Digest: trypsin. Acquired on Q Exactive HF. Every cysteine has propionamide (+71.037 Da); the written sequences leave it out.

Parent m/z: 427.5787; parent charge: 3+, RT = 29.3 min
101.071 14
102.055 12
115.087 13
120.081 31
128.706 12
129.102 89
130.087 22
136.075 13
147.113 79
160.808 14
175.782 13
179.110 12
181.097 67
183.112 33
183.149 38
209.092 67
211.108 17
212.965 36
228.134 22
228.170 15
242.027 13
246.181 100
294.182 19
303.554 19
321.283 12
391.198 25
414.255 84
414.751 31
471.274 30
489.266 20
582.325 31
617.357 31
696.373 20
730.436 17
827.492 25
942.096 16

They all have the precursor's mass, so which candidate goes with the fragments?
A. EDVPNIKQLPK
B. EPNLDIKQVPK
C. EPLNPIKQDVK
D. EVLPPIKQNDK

Choose C, EPLNPIKQDVK. The counts of b and y ions that match are 1 for A, 3 for B, 8 for C and 1 for D.

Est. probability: 0.99
Ion assignments: 246.18 y2 | 129.10 y1-H2O | 414.26 y7(2+) | 147.11 y1 | 209.09 b2-H2O | 617.36 y5 | 582.33 int. PIKQD | 471.27 y8(2+) | 827.49 y7 | 228.13 int. LN | 130.09 y1-NH3 | 489.27 y4 | 730.44 y6 | 228.17 y2-H2O | 101.07 Q immonium | 102.06 a1